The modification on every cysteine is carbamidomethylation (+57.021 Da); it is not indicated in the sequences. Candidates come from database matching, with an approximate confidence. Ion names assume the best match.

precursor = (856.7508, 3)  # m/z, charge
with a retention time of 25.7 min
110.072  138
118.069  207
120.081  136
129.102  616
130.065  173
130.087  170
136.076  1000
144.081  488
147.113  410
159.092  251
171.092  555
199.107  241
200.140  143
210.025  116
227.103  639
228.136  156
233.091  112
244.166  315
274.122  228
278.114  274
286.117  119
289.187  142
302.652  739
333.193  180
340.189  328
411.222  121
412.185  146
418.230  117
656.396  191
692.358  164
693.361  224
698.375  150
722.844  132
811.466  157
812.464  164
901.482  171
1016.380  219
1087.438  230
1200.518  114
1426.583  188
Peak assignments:
147.113,y1 +K
289.187,y3 +AA
418.230,y4 +E
278.114,b2 +YN
129.102,y1-H2O
130.087,y1-NH3
200.140,y2-H2O
136.076,imm. Y
Call: YNQDYDEGNIKQQVQDVLEAAK
Certainty: low, 60%
Observed mass: 2567.231 Da

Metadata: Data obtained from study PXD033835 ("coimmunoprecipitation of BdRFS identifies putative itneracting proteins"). Organism(s): Brachypodium distachyon. Sample conditions: material: leaf; health: healthy; extract: co-immunoprecipitation eluate, in-gel trypsin digest. The peptides come from proteins digested with trypsin. Tandem mass spectra were obtained on Q Exactive HF by means of HCD fragmentation.